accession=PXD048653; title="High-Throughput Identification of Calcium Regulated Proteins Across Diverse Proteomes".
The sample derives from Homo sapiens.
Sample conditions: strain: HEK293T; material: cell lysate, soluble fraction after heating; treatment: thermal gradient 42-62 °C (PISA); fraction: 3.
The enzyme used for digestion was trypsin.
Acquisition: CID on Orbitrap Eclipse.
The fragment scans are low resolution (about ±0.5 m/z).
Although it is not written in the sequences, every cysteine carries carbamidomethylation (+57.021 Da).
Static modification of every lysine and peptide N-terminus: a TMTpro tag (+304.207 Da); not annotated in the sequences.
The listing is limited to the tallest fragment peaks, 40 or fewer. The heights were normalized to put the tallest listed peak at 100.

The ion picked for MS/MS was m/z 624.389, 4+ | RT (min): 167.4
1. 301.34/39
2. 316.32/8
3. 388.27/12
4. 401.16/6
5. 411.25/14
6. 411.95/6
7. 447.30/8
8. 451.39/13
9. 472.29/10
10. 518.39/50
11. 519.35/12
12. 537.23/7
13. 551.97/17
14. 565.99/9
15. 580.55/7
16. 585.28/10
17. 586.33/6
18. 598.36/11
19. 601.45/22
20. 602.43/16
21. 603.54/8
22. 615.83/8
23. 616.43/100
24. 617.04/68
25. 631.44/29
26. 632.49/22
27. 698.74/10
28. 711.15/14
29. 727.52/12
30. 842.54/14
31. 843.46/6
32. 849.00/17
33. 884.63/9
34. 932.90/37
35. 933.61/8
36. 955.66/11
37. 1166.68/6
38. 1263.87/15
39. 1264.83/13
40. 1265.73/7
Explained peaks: b4^2 316.32, b2 447.30, y4 472.29, b3 518.39, b3 13C 519.35, b7^2 616.43, b4 631.44, y7 727.52, y8 842.54, y8 13C 843.46, y13^2 849.00, y15^2 932.90, y9 955.66, y11 1166.68, y12 1263.87, y12 13C 1264.83
Suggested sequence: AAALPAKPPNLDAALALLR
Est. probability: 0.99
Molecular formula: C102[13C]14H198N26[15N]4O29 | Calculated mass: 2493.5292 Da | Matched intensity: 50% | Bonds covered: 10 of 18 | Source protein: Protein FAM89A (FAM89A, Q96GI7) | Residues: 76-94 | Organism: Homo sapiens | Observed mass: 2493.527 Da | Residues the ladder does not order: A1-A2, P5-A6, P9-N10, A13-L15, A16-R19